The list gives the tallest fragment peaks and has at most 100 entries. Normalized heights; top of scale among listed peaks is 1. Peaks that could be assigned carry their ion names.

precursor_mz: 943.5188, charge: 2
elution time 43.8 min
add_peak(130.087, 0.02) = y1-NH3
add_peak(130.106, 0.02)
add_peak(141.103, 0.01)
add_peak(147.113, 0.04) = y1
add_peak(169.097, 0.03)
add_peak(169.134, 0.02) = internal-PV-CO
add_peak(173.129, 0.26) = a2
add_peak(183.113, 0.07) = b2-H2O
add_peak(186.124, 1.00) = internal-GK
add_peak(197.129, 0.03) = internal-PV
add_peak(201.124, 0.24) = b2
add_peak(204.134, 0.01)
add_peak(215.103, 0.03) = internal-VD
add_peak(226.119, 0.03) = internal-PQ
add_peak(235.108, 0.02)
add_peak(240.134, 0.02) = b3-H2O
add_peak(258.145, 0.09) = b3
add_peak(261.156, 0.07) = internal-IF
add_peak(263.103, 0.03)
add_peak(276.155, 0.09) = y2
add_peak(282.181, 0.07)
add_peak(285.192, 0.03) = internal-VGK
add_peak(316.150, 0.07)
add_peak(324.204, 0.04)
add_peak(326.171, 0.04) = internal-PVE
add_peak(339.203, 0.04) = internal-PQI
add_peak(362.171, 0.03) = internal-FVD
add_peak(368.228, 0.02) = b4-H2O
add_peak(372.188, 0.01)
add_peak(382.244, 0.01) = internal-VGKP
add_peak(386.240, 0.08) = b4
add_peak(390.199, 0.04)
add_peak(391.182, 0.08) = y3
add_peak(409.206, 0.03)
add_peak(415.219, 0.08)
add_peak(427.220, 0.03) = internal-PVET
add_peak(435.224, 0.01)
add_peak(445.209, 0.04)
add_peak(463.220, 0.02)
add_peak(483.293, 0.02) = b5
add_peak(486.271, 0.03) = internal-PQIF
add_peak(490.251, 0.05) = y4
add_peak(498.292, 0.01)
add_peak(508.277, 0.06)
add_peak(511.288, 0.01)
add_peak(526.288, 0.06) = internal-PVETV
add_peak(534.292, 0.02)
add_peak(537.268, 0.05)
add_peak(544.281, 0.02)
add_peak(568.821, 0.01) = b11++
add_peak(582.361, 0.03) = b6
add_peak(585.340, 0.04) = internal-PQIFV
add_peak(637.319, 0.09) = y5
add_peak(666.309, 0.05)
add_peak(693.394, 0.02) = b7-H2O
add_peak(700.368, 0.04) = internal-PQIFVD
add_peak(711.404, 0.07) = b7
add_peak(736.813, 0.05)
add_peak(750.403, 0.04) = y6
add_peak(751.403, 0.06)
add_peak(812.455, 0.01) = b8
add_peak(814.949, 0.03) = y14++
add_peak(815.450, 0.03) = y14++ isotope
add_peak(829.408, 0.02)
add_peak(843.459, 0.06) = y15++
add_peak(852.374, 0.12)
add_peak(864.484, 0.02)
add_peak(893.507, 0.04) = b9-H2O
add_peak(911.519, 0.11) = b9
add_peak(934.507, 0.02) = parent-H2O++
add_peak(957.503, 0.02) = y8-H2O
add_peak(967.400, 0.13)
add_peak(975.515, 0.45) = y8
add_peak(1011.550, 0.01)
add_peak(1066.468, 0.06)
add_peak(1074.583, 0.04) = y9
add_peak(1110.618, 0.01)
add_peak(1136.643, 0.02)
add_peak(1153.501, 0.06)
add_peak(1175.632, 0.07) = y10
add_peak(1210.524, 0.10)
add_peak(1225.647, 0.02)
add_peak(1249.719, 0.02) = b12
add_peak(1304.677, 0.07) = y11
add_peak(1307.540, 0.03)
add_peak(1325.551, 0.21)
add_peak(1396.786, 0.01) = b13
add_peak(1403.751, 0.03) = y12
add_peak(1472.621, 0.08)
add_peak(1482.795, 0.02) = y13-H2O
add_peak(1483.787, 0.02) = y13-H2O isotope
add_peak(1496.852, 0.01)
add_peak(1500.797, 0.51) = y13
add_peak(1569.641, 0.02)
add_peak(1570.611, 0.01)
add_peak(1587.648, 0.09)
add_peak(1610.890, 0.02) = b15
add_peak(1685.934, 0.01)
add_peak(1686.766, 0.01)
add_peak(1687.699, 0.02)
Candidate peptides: {"TVGKPVETVPQIFVDEK": 0.99}
Mods: none; Elemental formula: C86H140N20O27; Intensity explained: 70%; Cleavages seen: 14 of 16; Protein match: GrxA family glutaredoxin (GPY51_00495, A0A6L9JES7); Location: 51-67; Measured neutral mass: 1885.023 Da

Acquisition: This sample is of Photorhabdus laumondii origin. The peptides result from digestion with trypsin. Run on Q Exactive.